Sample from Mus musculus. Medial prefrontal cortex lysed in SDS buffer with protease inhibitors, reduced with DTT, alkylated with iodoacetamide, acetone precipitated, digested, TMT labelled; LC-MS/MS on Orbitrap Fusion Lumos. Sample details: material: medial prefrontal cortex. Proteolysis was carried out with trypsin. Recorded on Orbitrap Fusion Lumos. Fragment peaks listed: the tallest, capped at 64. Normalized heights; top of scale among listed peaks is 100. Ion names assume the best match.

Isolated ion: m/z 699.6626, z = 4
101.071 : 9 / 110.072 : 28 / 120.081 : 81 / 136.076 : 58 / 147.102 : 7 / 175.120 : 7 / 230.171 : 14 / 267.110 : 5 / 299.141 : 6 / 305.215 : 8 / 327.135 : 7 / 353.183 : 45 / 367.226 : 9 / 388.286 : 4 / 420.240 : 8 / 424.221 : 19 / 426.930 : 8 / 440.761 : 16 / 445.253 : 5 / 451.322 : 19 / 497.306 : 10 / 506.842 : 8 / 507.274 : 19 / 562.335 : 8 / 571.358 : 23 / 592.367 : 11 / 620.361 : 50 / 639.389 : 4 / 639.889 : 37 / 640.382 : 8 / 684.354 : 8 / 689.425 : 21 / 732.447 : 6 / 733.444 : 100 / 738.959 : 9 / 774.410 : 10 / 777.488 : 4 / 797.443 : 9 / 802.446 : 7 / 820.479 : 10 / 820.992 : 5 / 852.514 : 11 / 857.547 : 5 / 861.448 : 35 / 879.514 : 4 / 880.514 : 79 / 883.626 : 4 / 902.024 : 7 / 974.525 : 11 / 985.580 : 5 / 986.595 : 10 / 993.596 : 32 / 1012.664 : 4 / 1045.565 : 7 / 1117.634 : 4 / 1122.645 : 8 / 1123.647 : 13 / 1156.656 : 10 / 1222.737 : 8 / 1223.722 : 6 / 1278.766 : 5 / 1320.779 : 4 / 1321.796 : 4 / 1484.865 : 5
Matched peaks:
451.322	y1
883.626	y2
1012.664	y3
506.842	y3^2+
571.358	y4^2+
1278.766	y5
639.889	y5^2+
426.930	y5^3+
689.425	y6^2+
738.959	y7^2+
820.479	y8^2+
902.024	y9^2+
420.240	b1
507.274	b2
620.361	b3
733.444	b4
880.514	b5
993.596	b6
1156.656	b7
592.367	a3
852.514	a5
267.110	int(HE)
299.141	int(YY-CO)
327.135	int(YY)
110.072	immonium H
120.081	immonium F
136.076	immonium Y
305.215	whole tag
Candidate peptides:
1. [TMTpro]-DSILFIYYVVHEEK[TMTpro]K[TMTpro], 0.99
Mods: a TMTpro tag on the N-terminus, a TMTpro tag on K14 and a TMTpro tag on K15; Elemental formula: C114[13C]21H210N22[15N]6O34; Mass error: +4.4 ppm; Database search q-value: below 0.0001; Protein match: Tectonin beta-propeller repeat-containing protein 1 (Tecpr1, Q80VP0); Species: Mus musculus